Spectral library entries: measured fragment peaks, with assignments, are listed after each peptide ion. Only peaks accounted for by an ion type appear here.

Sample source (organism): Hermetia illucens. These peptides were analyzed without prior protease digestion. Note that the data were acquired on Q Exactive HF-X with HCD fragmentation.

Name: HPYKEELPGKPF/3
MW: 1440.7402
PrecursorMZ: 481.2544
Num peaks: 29
102.056 62 Imm-E
110.072 999 Imm-H
120.081 87 Imm-F
136.076 69 Imm-Y
155.082 67 PG internal
166.087 42 y1
186.124 159 GK internal
233.129 64 PY-CO internal
235.119 179 b2
261.123 42 PY internal
263.139 487 y2
268.165 181 LPG internal
273.157 163 y5++
283.177 425 PGK internal
292.167 34 YK internal
319.159 26 b5-H2O++
328.164 37 b5++
380.172 110 b3-H2O
391.233 37 y3
396.263 24 LPGK internal
398.184 31 b3
448.258 31 y4
508.266 29 b4-H2O
545.309 242 y5
637.315 29 b5-H2O
647.306 50 PYKEE internal
760.387 49 PYKEEL internal
766.347 26 b6-H2O
879.439 27 b7-H2O
Chance of being right: 99%

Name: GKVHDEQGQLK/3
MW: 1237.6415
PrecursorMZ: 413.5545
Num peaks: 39
86.097 258 Imm-L/I
101.071 140 Imm-Q
101.108 22 Imm-K
102.055 82 Imm-E
110.072 582 Imm-H
129.103 999 y1-H2O
130.087 180 y1-NH3
147.113 203 y1
169.097 40 b2-NH3
186.088 87 QG internal
186.124 80 b2
209.140 63 VH-CO internal
211.629 51 b4++
217.082 31 DE-CO internal
237.135 148 VH internal
245.077 26 DE internal
253.093 67 HD internal
260.197 104 y2
267.181 38 b3-H2O
269.143 101 b5++
314.146 37 QGQ internal
333.665 36 b6++
352.162 59 VHD internal
389.182 22 b7-NH3++
394.259 33 a4
397.694 23 b7++
407.882 25 parent-NH3+++
422.254 55 b4
426.205 53 b8++
445.278 133 y4
469.225 43 y8-NH3++
477.736 132 y8++
481.207 23 VHDE internal
527.270 45 y9++
537.279 48 b5
556.310 80 y5-NH3
573.336 33 y5
702.384 31 y6
817.405 73 y7
Chance of being right: 99%

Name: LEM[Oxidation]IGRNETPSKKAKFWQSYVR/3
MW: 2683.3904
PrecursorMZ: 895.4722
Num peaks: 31
215.138 49 a2
243.135 36 b2
313.187 110 PSK internal
524.281 57 y4
557.293 39 y8++
592.813 34 y9++
652.341 93 y5
656.860 135 y10++
741.884 37 b13-H2O++
750.898 122 b13++
777.403 46 b14-H2O++
786.414 129 b14++
812.959 63 y13++
838.423 246 y6
850.466 81 b15++
863.478 71 y14++
874.143 999 parent-CH4SO+++
889.476 69 parent-H2O+++
914.989 40 b16-H2O++
923.992 55 b16++
959.458 65 b8
985.024 45 y16++
985.492 516 y7
996.515 88 b9-CH4SO
1060.509 129 b9
1113.586 268 y8
1184.622 388 y9
1244.592 51 b11
1308.684 80 b12-CH4SO
1312.716 152 y10
1372.682 55 b12
Chance of being right: 99%

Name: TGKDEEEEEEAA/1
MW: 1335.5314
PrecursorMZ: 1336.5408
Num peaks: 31
186.124 196 GK internal
241.082 220 EE-H2O internal
245.077 164 DE internal
259.093 399 EE internal
287.171 251 b3
370.125 285 EEE-H2O internal
374.120 242 DEE internal
388.135 305 EEE internal
402.199 621 b4
502.217 102 KDEE internal
503.163 249 DEEE internal
503.247 96 a5
517.179 136 EEEE internal
531.242 685 b5
642.275 501 b6-H2O
660.285 999 b6
771.317 459 b7-H2O
789.327 843 b7
900.360 358 b8-H2O
918.370 819 b8
1019.416 127 a9
1029.403 332 b9-H2O
1047.412 786 b9
1148.467 100 a10
1158.446 293 b10-H2O
1176.456 857 b10
1178.469 100 y10
1219.496 98 a11
1229.483 257 b11-H2O
1247.493 701 b11
1318.532 316 parent-H2O
Chance of being right: 99%